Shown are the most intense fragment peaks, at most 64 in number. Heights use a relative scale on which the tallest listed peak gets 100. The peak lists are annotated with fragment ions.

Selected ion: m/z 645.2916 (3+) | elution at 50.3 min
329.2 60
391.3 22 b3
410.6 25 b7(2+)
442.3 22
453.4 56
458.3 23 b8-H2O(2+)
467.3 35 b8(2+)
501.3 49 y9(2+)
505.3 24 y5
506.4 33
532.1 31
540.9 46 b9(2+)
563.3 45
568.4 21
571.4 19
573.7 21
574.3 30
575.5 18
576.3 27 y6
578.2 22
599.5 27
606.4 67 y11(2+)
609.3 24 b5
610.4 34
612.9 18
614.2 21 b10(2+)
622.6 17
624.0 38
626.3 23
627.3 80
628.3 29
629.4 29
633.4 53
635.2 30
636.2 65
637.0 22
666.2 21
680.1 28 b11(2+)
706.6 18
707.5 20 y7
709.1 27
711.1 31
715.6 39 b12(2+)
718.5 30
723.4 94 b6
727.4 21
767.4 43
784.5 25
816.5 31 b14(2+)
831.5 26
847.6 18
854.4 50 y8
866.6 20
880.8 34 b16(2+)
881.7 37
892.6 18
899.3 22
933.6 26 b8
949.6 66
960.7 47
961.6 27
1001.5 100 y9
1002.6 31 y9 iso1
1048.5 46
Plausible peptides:
* KM(ox)DAFNPIFM(ox)MADSGAR (0.85)
* KM(ox)DAFNPIFMM(ox)ADSGAR (0.10)
The doubt is over which residue is modified.
Error: -0.1 ppm; Matched intensity: 37%; Backbone bonds with an ion: 11 of 16; Measured neutral mass: 1932.853 Da; Order not fixed by the main ion series: K1-D3, A4-F5, D13-S14, G15-A16

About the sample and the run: Sample details: run type: fraction series; organism: Methanosaeta and Candidatus Velamenicoccus archaeovorus (enrichment culture); material: cells; medium: methanogenic medium with limonene as carbon source; fraction: gel slice 02. Digest: trypsin. Mass spectrometer: LTQ Orbitrap Velos. Fragmentation method: CID. Fragment m/z values are accurate only to about 0.5.